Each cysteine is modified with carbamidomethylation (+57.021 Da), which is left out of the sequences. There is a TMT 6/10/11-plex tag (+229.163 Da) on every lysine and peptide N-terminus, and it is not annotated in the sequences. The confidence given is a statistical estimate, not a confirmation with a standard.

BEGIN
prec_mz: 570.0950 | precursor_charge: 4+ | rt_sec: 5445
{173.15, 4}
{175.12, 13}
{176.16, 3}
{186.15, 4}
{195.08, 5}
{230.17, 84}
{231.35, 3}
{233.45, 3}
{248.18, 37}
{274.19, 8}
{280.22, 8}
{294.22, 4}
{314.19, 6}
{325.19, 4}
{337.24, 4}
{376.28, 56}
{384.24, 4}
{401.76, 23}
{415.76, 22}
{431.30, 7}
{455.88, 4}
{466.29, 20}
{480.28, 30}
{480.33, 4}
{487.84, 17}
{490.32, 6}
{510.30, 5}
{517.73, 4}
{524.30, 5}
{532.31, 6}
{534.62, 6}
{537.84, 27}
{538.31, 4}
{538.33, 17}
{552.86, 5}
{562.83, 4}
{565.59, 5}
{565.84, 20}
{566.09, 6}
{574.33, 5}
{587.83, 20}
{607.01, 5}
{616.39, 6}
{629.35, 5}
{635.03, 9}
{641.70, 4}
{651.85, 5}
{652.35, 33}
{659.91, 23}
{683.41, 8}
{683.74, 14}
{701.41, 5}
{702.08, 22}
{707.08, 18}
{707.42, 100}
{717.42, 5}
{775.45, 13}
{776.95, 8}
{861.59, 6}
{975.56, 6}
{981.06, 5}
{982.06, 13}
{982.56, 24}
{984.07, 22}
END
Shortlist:
1) KNEESQEIQKK [99%]
Chemical formula: C88[13C]16H177N21[15N]4O30 | Theoretical neutral mass: 2276.3511 Da | Matched intensity: 38% | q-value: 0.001
Peak identities: 230.17 (cleaved tag) | 376.28 (y(1)) | 652.35 (b(7)^2+) | 480.28 (b(4)^2+) | 659.91 (y(7)^2+) | 415.76 (b(3)^2+) | 587.83 (b(6)^2+) | 565.84 (precursor-NH3^4+) | 487.84 (y(4)^2+) | 431.30 (y(3)^2+) | 566.09 (precursor-NH3^4+ 13C) | 861.59 (y(3)) | 616.39 (y(6)^2+) | 565.59 (precursor-H2O^4+) | 294.22 (b(1)^2+)

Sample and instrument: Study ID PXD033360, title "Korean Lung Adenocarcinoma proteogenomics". The sample under study is from Homo sapiens. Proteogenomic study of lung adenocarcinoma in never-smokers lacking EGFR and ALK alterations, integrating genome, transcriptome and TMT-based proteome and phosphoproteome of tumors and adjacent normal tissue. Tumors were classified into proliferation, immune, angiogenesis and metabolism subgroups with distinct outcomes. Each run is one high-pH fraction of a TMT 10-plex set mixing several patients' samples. Protease: trypsin. The measurements used Q Exactive as the mass spectrometer and HCD for fragmentation.